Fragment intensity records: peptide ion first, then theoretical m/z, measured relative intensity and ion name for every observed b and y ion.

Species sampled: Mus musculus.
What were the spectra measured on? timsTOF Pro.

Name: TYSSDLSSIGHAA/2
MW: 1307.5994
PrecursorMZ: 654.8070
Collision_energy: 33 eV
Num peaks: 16
298.1510 21 y3
352.1503 50 b3
355.1725 27 y4
439.1823 22 b4
468.2565 19 y5
554.2093 45 b5
555.2885 23 y6
642.3206 72 y7
667.2933 23 b6
754.3254 26 b7
755.4046 25 y8
870.4316 36 y9
954.4415 24 b9
957.4636 36 y10
1011.4630 5 b10
1044.4956 100 y11

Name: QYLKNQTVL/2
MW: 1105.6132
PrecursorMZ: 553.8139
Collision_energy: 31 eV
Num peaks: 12
332.2180 59 y3
405.2133 29 b3
460.2766 38 y4
533.3082 43 b4
574.3195 54 y5
647.3511 64 b5
702.4145 75 y6
775.4097 58 b6
815.4985 100 y7
876.4574 64 b7
975.5258 39 b8
978.5619 29 y8

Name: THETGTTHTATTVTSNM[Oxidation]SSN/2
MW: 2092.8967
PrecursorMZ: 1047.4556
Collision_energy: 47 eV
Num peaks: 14
368.1565 56 b3
454.1602 85 y4
469.2041 31 b4
526.2256 53 b5
568.2031 46 y5
627.2733 43 b6
655.2352 44 y6
756.2828 100 y7
855.3513 47 y8
865.3799 54 b8
956.3989 30 y9
966.4276 21 b9
1037.4647 43 b10
1057.4467 63 y10